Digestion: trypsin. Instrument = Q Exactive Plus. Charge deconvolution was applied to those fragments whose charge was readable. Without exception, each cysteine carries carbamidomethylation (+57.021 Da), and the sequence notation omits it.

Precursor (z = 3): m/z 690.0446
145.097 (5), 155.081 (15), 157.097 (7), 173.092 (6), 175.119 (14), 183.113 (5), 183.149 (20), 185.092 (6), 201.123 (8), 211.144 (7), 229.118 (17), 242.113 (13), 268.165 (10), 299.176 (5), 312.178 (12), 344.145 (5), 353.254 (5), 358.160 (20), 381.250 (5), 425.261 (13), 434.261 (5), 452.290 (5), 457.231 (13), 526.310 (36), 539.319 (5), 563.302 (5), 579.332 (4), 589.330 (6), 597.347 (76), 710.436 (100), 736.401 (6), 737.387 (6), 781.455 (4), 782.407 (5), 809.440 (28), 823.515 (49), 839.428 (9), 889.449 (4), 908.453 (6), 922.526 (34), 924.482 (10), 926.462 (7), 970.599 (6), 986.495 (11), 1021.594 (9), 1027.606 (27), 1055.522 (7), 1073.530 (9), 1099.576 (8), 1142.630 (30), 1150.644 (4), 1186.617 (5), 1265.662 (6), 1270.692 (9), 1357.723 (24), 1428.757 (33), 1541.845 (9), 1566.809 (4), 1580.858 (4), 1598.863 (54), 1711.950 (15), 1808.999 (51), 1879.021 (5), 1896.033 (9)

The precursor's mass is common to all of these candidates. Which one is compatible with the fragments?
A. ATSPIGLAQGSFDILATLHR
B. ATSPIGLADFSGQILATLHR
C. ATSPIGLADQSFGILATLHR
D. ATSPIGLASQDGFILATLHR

Answer: D
b and y ions matched in the spectrum: 16 for A, 16 for B, 17 for C and 19 for D.

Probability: 99%
Marked peaks:
a2 145.097
b2-H2O 155.081
int(SP-CO) 157.097
b2 173.092
y1 175.119
int(PI-CO) 183.149
int(SP) 185.092
int(PI) 211.144
b3-H2O 242.113
int(PIG) 268.165
y5(2+) 299.176
y2 312.178
int(PIGL) 381.250
y3 425.261
int(PIGLA) 452.290
y4 526.310
int(PIGLAS) 539.319
y10-NH3(2+) 563.302
y5-H2O 579.332
y5 597.347
y6 710.436
y7 823.515
y9 1027.606
y10 1142.630
y11 1270.692
y12 1357.723
y13 1428.757
y14 1541.845
y15-H2O 1580.858
y15 1598.863
y16 1711.950
y17 1808.999
y18-NH3 1879.021
y18 1896.033